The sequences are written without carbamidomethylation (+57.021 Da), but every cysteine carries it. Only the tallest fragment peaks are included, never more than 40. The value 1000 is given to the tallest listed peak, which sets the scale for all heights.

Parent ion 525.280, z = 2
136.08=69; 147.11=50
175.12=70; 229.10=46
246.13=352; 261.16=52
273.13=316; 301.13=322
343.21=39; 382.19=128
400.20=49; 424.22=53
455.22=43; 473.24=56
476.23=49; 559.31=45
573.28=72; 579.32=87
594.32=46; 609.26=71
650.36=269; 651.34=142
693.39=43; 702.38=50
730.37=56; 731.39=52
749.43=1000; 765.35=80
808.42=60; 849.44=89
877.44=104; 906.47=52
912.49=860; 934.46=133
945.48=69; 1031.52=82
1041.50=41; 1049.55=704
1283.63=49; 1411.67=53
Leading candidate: HYVAFSGLR, 0.99
Monoisotopic mass: 1048.5454 Da
Share of listed intensity explained: 65%
Cleavages seen: 5 of 8
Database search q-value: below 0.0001
Protein match: Alpha-carbonic anhydrase domain-containing protein (g.42335, A0A1B6GWV9)
Position in protein: 35-43
Neutral mass: 1048.545 Da
Stretches of unproven order: F5-L8
Peak identities: 136.08 -> imm. Y, 175.12 -> y1, 273.13 -> a2, 301.13 -> b2, 382.19 -> b3-H2O, 400.20 -> b3, 579.32 -> y5, 650.36 -> y6, 749.43 -> y7, 912.49 -> y8, 1049.55 -> precursor
Likely also present: CIGVAEHDVGIYNK, charge 3, m/z 525.59; its peaks: 147.11 -> y1, 261.16 -> y2, 424.22 -> y3, 594.32 -> y5, 693.39 -> y6, 808.42 -> y7, 945.48 -> y8

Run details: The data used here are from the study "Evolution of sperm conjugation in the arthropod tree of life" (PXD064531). Conditions of this sample: organism: Cuerna striata; material: spermatostyles (pooled from several males); extract: SDS-PAGE gel slice, in-gel tryptic digest; fraction: gel slice 2. Cleaved with trypsin. Instrument of acquisition: Orbitrap Fusion Lumos.